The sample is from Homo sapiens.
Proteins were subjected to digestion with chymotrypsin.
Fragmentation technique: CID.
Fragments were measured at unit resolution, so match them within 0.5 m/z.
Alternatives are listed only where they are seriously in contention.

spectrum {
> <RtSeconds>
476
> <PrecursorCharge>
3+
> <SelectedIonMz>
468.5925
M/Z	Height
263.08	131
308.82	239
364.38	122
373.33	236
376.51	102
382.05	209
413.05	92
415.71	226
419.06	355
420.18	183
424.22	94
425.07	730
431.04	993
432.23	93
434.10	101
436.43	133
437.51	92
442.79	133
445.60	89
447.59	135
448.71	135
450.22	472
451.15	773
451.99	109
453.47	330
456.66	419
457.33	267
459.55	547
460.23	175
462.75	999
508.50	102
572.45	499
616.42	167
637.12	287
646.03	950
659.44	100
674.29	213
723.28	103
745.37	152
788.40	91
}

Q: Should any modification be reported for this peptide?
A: No, none to report.

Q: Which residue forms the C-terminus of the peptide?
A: L/I = leucine or isoleucine.

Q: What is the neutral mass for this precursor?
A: It is 1402.756 Da, since (m/z − 1.00728) × 3 gives that value.

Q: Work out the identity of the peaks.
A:
616.42,y5
308.82,y5^2+
745.37,y6
373.33,y6^2+
659.44,b6
788.40,b7
508.50,b9^2+
572.45,b10^2+
637.12,b11^2+
425.07,b11^3+
462.75,precursor-H2O^3+

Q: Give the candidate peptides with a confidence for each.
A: RGKSTEEARKEL
P(correct): 0.99
Other contenders: none in contention